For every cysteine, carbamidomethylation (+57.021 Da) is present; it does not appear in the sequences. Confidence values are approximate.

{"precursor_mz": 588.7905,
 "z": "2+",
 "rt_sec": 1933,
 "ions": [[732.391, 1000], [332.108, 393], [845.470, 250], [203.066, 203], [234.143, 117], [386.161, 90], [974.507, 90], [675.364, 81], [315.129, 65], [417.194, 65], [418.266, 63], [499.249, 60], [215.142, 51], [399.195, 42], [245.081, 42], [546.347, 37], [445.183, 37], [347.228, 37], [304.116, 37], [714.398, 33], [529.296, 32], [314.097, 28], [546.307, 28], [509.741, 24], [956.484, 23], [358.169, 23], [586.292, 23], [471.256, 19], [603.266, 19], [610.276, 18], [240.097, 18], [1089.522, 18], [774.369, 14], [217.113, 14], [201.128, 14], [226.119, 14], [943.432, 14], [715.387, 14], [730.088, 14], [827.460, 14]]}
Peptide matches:
1) SDELTRHYR | 0.95
PTMs: none; Precursor mass error: -1.6 ppm; Bonds covered: 4 of 8; Neutral mass: 1175.566 Da; Order not fixed by the main ion series: T5-R9
Peak assignments: 732.391 y5; 845.470 y6; 974.507 y7; 1089.522 y8; 203.066 b2; 332.108 b3; 827.460 y6-H2O; 314.097 b3-H2O; 304.116 a3

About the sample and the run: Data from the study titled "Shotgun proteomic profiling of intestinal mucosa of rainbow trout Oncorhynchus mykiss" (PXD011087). Source species: Oncorhynchus mykiss. Digestion: trypsin. Instrument of acquisition: TripleTOF 5600.